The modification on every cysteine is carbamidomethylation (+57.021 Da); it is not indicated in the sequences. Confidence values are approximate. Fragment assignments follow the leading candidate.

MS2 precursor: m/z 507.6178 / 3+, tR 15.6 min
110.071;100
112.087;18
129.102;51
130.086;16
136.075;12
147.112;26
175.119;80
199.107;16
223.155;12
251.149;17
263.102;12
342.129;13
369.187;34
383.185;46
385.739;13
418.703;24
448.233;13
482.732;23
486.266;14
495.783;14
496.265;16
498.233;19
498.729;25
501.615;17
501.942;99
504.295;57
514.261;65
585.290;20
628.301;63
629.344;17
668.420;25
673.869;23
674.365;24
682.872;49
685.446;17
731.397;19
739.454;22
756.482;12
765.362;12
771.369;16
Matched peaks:
m/z 175.119: y1 +R
m/z 685.446: y5
m/z 756.482: y6 +A
m/z 504.295: y8^2 +NH
m/z 682.872: y11^2 +LEN[Deamidated]
m/z 514.261: b4
m/z 628.301: b5 +N
m/z 765.362: b6 +H
m/z 383.185: b6^2
m/z 418.703: b7^2 +A
m/z 482.732: b8^2 +Q
m/z 673.869: b11^2 +LLR
m/z 668.420: y5-17
m/z 739.454: y6-17
m/z 495.783: y8-17^2
m/z 674.365: y11-17^2
m/z 486.266: a4
m/z 501.615: parent-18^3
m/z 501.942: parent-17^3
m/z 110.071: Imm-H
m/z 112.087: Imm-R-17
Peptide: RLEN[Deamidated]NHAQLLRR, confident
Modifications: deamidation on N4
Chemical formula: C63H109N25O19
Calculated monoisotopic mass: 1519.8332 Da
Share of listed intensity explained: 69%
Precursor neutral mass: 1519.832 Da

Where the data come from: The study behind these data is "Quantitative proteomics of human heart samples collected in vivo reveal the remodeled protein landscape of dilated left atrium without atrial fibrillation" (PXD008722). In terms of species, the sample is from Homo sapiens. Conditions of this sample: material: right atrium biopsy; clinical group: mitral valve regurgitation; fraction: 12. enzyme=trypsin. The instrument was Q Exactive, and the fragmentation method was HCD.